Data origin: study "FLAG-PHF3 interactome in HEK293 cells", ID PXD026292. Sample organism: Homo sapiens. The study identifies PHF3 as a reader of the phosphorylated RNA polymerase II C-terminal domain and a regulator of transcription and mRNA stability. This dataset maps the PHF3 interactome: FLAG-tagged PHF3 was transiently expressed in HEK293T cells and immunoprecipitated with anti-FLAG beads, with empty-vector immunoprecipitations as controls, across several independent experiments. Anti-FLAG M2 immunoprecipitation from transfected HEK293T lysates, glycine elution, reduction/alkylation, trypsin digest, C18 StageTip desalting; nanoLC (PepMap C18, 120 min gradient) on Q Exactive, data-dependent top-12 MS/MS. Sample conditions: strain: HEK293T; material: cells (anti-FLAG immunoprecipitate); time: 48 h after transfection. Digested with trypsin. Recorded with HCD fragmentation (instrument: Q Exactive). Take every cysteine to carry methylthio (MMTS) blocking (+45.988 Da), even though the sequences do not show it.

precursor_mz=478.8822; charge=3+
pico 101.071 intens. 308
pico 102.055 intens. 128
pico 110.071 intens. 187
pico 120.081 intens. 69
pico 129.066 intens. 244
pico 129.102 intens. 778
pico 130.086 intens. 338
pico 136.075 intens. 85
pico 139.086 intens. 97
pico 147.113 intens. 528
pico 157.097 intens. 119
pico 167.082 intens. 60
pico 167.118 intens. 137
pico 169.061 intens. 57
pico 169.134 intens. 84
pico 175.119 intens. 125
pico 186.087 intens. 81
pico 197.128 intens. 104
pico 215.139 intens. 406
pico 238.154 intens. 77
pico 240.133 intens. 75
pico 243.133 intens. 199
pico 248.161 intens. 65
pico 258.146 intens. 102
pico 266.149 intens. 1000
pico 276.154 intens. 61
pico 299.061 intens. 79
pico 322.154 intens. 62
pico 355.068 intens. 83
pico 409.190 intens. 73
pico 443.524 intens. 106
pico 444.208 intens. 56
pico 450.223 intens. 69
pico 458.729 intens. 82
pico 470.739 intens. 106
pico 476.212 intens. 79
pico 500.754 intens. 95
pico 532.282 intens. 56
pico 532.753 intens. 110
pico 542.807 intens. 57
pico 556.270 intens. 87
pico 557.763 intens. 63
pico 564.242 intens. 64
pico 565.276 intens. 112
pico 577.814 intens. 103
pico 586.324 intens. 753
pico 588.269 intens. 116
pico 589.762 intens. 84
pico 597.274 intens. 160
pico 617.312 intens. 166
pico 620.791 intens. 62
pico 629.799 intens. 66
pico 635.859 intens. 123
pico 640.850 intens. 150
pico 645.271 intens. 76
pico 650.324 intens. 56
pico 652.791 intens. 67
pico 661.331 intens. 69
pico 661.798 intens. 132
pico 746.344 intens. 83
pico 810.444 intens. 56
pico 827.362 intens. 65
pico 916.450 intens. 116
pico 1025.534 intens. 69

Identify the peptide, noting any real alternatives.
AGQDM(ox)GLEHGFEK
Match confidence: 99%

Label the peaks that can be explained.
101.071 = a2 | 102.055 = imm(E) | 110.071 = imm(H) | 120.081 = imm(F) | 129.066 = b2 | 129.102 = y1-H2O | 130.086 = y1-NH3 | 147.113 = y1 | 258.146 = y2-H2O | 276.154 = y2 | 458.729 = y8(2+) | 557.763 = y10-CH4SO(2+) | 589.762 = y10(2+) | 645.271 = y11-NH3(2+) | 746.344 = y6 | 916.450 = y8